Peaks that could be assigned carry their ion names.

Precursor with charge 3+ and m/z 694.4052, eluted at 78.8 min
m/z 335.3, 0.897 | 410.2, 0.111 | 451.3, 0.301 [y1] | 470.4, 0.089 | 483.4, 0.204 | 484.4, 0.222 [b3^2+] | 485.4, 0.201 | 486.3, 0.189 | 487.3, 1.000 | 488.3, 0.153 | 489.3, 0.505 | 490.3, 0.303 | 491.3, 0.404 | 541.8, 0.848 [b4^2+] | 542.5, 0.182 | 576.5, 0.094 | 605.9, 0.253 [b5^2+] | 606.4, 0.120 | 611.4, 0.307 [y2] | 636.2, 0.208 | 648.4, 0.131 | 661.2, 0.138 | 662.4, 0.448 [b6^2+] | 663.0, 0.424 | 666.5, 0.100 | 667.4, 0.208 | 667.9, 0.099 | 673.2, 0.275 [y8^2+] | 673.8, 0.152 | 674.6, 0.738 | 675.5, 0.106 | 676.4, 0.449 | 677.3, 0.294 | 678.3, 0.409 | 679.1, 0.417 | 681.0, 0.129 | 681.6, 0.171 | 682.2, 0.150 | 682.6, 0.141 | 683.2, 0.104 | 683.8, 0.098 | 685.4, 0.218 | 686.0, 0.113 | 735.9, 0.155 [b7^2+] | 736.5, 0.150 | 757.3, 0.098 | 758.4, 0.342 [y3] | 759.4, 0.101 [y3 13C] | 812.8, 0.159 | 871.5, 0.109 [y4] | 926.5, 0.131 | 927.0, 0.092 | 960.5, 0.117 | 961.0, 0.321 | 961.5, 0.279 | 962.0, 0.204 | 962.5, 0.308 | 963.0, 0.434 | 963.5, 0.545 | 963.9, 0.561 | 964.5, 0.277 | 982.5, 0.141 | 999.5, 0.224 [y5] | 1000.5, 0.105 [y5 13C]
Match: [+304.2071]-K[+304.2071]MVDQLFC[+57.0215]K[+304.2071] (confidence 0.99)
Modified residues: a TMTpro tag on the N-terminus, a TMTpro tag on K1, carbamidomethylation on C8 and a TMTpro tag on K9
Precursor error: -2.7 ppm
Intensity explained: 22%
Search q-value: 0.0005
Taxon: Homo sapiens
Neutral mass: 2080.194 Da

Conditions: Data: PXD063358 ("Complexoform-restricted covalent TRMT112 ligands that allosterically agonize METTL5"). The sample originates from Homo sapiens. Sample conditions: strain: Ramos; material: cells; extract: streptavidin enrichment of probe-labelled proteins (protein-directed ABPP); method: TMT multiplex, MS3, Orbitrap; multiplexed conditions: DMSO or competitors FWG-1A, FWG-1B, FWG-2A, FWG-2B (50 µM, 3 h) followed by alkyne probes FWG-3A, FWG-3B, FWG-4A, FWG-4B (10 µM, 1 h); fraction: 10. Proteins were cut into peptides with trypsin. The spectra were recorded with CID fragmentation. MS2 resolution: low (0.5 m/z tolerance).